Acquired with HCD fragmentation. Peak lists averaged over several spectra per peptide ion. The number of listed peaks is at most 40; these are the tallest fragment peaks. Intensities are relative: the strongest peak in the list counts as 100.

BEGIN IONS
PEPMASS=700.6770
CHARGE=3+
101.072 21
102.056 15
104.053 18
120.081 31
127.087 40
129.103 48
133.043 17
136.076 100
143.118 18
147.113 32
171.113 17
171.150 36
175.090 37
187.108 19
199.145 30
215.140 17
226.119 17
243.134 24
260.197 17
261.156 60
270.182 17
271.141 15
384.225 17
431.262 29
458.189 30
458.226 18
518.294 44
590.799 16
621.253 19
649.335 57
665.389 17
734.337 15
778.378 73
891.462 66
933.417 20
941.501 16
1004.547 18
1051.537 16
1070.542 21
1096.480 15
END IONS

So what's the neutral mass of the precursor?
Result 2099.009 Da; calc: (m/z − 1.00728) × 3.

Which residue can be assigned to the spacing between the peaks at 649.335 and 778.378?
The spacing comes out at 129.043. That corresponds to glutamate (E), residue mass 129.043.

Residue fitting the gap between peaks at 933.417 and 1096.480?
Spacing 163.063 -> tyrosine (Y), residue mass 163.063.

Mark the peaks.
- y1, 147.113
- y2, 261.156
- y4, 431.262
- y5, 518.294
- y6, 649.335
- y7, 778.378
- y8, 891.462
- y9, 1004.547
- b2, 187.108
- b10, 933.417
- b11, 1096.480
- y1-H2O, 129.103
- b5-H2O, 458.226
- int GI-CO, 143.118
- int GI, 171.113
- int LE-CO, 215.140
- int LE, 243.134
- int PSSGE, 458.189
- int PSSGEY, 621.253
- imm(E), 102.056
- imm(M), 104.053
- imm(Y), 136.076

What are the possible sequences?
VSSTTPSSGEYLLEMSGINK
Probability correct: 99%
Close rivals: none in contention

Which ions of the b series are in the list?
b2, b10 and b11.

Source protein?
Galactose/methyl galactoside import ATP-binding protein MglA (mglA, P0AAG8), residues 2 to 21.

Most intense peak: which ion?
m/z 136.076 is labelled imm(Y), which refers to the immonium ion of tyrosine.

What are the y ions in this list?
y1, y2, y4, y5, y6, y7, y8 and y9.